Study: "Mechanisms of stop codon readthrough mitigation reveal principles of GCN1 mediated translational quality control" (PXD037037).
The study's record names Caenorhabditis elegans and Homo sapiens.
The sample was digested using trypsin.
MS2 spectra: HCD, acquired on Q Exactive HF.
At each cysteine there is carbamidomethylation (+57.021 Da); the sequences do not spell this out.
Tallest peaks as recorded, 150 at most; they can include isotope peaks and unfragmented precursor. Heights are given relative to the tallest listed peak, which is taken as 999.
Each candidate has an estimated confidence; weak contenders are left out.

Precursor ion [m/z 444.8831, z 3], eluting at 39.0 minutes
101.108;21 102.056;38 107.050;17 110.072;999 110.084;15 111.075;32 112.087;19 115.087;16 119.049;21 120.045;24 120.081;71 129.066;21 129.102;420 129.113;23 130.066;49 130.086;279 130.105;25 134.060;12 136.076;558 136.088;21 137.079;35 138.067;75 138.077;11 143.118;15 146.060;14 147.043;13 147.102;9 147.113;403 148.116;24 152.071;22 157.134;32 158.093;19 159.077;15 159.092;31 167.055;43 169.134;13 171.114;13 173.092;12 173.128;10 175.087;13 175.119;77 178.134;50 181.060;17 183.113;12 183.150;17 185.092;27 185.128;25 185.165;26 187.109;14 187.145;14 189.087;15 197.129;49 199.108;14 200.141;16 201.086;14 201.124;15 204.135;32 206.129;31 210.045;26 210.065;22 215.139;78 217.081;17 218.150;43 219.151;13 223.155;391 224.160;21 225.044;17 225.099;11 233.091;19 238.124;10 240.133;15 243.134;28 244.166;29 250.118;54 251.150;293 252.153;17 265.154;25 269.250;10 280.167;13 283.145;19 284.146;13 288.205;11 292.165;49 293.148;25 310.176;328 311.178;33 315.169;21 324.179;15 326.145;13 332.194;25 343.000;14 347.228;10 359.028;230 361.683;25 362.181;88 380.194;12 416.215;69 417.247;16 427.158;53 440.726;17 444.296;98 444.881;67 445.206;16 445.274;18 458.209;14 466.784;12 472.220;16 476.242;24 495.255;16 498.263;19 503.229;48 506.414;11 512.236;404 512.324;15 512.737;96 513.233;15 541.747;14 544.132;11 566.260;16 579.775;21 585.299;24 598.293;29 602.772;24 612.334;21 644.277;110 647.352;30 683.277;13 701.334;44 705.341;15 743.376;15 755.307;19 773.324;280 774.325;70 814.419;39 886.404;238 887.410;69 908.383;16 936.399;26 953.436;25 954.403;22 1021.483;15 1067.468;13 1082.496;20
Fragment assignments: 147.113 is y(1) | 310.176 is y(2) | 1082.496 is y(8) | 541.747 is y(8)^2+ | 598.293 is y(9)^2+ | 251.150 is b(2) | 380.194 is b(3) | 566.260 is b(5) | 361.683 is b(6)^2+ | 512.236 is b(8)^2+ | 129.102 is y(1)-H2O | 130.086 is y(1)-NH3 | 292.165 is y(2)-H2O | 293.148 is y(2)-NH3 | 362.181 is b(3)-H2O | 503.229 is b(8)-H2O^2+ | 223.155 is a(2) | 444.881 is prec^3+ | 215.139 is internal-LE-CO | 243.134 is internal-LE | 101.108 is imm K | 102.056 is imm E | 110.072 is imm H | 112.087 is imm R-NH3 | 129.113 is imm R | 136.076 is imm Y | 159.092 is imm W | 111.075 is imm H iso1 | 137.079 is imm Y iso1 | 148.116 is y(1) iso1 | 224.160 is a(2) iso1 | 252.153 is b(2) iso1 | 311.178 is y(2) iso1 | 512.737 is b(8)^2+ iso1
Rank 1: HLEGERWDYK (prob. 0.99)
Modifications: none
Theoretical neutral mass: 1331.6258 Da
Cleavages seen: 7 of 9
Source protein: NADH dehydrogenase [ubiquinone] 1 beta subcomplex subunit 5, mitochondrial (ndub-5, H2KYV1)
Neutral mass: 1331.627 Da
Residues whose order the peaks leave open: G4-E5, W7-D8